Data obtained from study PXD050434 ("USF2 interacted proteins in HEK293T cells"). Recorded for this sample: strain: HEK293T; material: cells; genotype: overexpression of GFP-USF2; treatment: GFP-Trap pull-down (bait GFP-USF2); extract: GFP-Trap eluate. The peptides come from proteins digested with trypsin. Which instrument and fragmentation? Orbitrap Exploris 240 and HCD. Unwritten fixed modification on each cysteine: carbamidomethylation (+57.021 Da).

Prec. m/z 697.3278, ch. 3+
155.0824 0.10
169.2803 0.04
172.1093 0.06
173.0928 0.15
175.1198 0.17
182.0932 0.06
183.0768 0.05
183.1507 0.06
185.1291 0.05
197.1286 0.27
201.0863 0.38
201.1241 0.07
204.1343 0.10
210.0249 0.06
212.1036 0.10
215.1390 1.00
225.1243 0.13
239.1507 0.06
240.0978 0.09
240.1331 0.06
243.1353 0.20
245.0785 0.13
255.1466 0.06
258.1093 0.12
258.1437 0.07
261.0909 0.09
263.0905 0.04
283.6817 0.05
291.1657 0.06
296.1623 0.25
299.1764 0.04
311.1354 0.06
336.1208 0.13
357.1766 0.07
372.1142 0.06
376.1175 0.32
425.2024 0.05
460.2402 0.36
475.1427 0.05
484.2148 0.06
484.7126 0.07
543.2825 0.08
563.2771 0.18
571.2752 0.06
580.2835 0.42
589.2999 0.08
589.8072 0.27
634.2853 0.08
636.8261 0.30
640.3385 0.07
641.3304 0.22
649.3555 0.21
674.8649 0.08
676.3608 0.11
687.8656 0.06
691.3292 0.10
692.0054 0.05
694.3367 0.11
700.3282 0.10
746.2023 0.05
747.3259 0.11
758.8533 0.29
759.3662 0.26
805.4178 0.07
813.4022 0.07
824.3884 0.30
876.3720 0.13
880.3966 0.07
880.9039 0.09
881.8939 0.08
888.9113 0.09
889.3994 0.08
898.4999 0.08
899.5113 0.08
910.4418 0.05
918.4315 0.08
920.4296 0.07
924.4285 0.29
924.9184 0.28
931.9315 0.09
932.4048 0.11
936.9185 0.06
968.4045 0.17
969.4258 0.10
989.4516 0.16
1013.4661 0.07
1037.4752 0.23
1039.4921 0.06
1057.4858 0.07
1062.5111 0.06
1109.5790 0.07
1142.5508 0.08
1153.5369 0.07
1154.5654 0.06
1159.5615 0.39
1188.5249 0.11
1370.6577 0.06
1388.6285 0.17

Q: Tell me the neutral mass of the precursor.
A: 2088.962 Da, obtained as 3 × (m/z − 1.00728).

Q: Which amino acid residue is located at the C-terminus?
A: K = lysine.

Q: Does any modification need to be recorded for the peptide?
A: No.

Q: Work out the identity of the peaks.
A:
- y_3-H2O++, 173.09
- a_2, 215.14
- b_2-H2O, 225.12
- b_2, 243.14
- y_2-H2O, 258.14
- b_3-H2O, 296.16
- internal MED, 376.12
- b_4-H2O, 425.20
- y_4, 460.24
- y_5-H2O, 571.28
- y_10++, 580.28
- y_11++, 636.83
- precursor-H2O+++, 691.33
- y_12++, 694.34
- y_6-H2O, 700.33
- y_13++, 758.85
- y_14++, 824.39
- y_15-NH3++, 880.40
- y_15-NH3++ isotope, 880.90
- y_15++, 888.91
- y_16++, 924.43
- y_9, 1062.51
- y_10-NH3, 1142.55
- y_10, 1159.56
- y_12-NH3, 1370.66

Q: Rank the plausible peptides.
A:
1. EIAEMEDIPSRTEEPSEK (very high)